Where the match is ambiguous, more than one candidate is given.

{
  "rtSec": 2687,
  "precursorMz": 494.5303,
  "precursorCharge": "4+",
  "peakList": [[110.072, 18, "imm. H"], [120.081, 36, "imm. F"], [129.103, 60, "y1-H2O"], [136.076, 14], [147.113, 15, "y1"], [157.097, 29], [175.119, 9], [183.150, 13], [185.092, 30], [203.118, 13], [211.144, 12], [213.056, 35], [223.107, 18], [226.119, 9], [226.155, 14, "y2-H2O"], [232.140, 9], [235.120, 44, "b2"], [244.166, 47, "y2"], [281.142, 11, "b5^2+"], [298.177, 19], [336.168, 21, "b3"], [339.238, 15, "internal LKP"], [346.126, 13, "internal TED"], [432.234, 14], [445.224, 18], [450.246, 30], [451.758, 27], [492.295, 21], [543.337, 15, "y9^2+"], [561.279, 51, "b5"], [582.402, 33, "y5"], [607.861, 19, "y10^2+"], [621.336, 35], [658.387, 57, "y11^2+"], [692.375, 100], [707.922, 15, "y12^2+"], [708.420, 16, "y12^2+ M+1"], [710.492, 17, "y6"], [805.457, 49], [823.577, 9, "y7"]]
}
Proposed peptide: HPTPQVTEDFLKPIKPK
Match confidence: high, 99%
Modifications: none
Formula: C92H147N23O25
Explained intensity: 51%
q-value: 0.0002
From protein: Protein unc-93 homolog A (unc93a, Q5SPF7)
Neutral mass: 1974.092 Da
Residues whose order the peaks leave open: H1-P2, P4-Q5, D9-F10, P13-K15
Likely interfering peptide: SPIAEAVFR [z=2] - 175.119 [y1] | 185.092 [b2] | 298.177 [b3] | 492.295 [y4] | 621.336 [y5] | 692.375 [y6] | 805.457 [y7]

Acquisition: Organism: Danio rerio. Recorded for this sample: material: gastrointestinal tract. Protease: trypsin. Fragmentation was carried out by HCD, with Q Exactive HF as the instrument.